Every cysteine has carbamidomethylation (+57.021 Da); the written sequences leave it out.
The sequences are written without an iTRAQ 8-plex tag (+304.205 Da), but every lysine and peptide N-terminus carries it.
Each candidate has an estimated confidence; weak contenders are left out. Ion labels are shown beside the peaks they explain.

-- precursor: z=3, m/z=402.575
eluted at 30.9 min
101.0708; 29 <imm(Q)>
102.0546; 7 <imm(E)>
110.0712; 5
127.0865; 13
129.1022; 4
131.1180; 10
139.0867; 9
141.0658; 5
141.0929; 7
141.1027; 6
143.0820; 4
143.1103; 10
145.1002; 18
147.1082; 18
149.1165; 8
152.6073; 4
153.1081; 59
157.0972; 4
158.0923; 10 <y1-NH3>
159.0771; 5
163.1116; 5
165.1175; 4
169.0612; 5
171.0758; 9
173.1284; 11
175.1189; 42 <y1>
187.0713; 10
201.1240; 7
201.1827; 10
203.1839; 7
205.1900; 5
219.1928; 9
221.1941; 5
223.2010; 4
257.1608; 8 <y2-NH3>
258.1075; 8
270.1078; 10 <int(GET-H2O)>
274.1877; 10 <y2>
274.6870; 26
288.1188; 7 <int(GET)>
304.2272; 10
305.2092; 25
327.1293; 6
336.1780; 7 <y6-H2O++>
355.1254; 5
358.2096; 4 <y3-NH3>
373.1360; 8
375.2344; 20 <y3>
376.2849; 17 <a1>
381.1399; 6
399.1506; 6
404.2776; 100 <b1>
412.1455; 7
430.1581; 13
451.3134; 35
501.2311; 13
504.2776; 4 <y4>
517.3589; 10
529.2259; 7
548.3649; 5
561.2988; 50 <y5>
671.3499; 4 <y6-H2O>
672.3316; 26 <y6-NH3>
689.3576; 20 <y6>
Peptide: VLQGETVR
Estimated confidence: high, 99%
PTMs: only the fixed ones
Monoisotopic mass: 1204.7082 Da
Bonds covered: 7 of 7
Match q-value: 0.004
From protein: Sushi domain-containing protein (A0A452DLP5)
Position in protein: 78-85
Organism: Capra hircus
Measured neutral mass: 1204.703 Da
Stretches of unproven order: none

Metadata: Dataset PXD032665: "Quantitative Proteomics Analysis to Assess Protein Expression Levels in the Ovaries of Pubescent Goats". The origin of the sample is Capra hircus. Sample conditions: strain: Anhui white goat; material: ovary; itraq mix: prepubertal and pubertal ovaries. Protease: trypsin. Run on Q Exactive HF.